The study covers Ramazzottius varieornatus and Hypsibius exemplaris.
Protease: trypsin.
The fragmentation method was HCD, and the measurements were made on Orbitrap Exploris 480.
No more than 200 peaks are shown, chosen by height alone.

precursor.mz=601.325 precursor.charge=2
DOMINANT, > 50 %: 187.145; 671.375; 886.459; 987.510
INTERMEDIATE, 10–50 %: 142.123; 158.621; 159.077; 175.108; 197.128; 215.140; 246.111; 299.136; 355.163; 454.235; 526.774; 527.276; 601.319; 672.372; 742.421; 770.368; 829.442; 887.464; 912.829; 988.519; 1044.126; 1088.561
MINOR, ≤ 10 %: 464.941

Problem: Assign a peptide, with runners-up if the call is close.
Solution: ITTGSAPAADVAK
Confidence in the match: confident

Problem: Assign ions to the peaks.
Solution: 671.38 [y7]; 987.51 [y11]; 886.46 [y10]; 187.15 [a2]; 988.52 [y11 13C]; 215.14 [b2]; 197.13 [b2-H2O]; 829.44 [y9]; 1088.56 [y12]; 887.46 [y10 13C]; 355.16 [int. PAAD]; 159.08 [int. TG]; 246.11 [int. TGS]

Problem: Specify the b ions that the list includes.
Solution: b2.

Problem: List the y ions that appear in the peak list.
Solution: y7, y9, y10, y11 and y12.